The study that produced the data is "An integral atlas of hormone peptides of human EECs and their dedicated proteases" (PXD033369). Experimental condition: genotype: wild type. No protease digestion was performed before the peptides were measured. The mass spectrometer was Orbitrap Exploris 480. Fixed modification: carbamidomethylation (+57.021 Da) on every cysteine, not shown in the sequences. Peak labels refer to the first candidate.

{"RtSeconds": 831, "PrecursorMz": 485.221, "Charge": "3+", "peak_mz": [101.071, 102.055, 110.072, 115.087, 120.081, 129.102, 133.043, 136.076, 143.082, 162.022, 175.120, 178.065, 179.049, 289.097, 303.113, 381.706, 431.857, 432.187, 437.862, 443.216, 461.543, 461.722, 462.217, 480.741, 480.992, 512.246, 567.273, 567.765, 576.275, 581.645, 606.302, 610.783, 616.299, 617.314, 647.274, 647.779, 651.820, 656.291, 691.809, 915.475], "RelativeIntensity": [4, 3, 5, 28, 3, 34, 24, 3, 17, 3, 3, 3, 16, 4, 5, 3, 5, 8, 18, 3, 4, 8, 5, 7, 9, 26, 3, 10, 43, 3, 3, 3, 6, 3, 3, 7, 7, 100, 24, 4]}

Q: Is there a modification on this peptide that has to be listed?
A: No, none to report.

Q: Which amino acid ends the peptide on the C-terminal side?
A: R, that is, arginine.

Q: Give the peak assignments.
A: {"y1": 175.120, "y5": 606.302, "y6(2+)": 381.706, "y7(2+)": 461.722, "y8(2+)": 512.246, "y9(2+)": 576.275, "y10(2+)": 656.291, "y10(3+)": 437.862, "y11(2+)": 691.809, "y11(3+)": 461.543, "b2": 143.082, "b3": 303.113, "y9-18(2+)": 567.273, "y9-17(2+)": 567.765, "y10-17(2+)": 647.779, "a2": 115.087, "int. CQ": 289.097, "Q immonium": 101.071, "C(cam) immonium": 133.043}

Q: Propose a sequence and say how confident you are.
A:
1) AACQTCRCTLGR (confidence 99%)